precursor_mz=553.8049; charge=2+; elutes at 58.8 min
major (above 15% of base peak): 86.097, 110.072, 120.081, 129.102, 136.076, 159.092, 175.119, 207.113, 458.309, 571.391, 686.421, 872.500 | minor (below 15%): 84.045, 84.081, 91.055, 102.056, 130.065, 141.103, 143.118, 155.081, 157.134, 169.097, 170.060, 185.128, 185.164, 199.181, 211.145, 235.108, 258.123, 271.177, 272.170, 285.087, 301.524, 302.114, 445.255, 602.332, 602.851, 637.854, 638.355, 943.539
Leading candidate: YAWDLAVLR
Est. probability: 99%
Calculated monoisotopic mass: 1105.5920 Da | Mass error: +2.9 ppm | Backbone bonds with an ion: 6 of 8 | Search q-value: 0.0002 | Order taken from the database: A6-L8
Explained peaks: 175.119 -> y1; 458.309 -> y4; 571.391 -> y5; 686.421 -> y6; 872.500 -> y7; 943.539 -> y8; 235.108 -> b2; 271.177 -> y2-NH3; 207.113 -> a2; 157.134 -> internal LA-CO; 185.128 -> internal LA; 258.123 -> internal AW; 302.114 -> internal WD; 86.097 -> immonium L/I; 136.076 -> immonium Y; 159.092 -> immonium W

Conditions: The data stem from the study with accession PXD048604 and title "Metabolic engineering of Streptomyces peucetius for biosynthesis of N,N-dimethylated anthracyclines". Sampled organism(s): Streptomyces peucetius subsp. caesius. Protease used: trypsin. The fragmentation method was HCD, and the measurements were made on Q Exactive HF.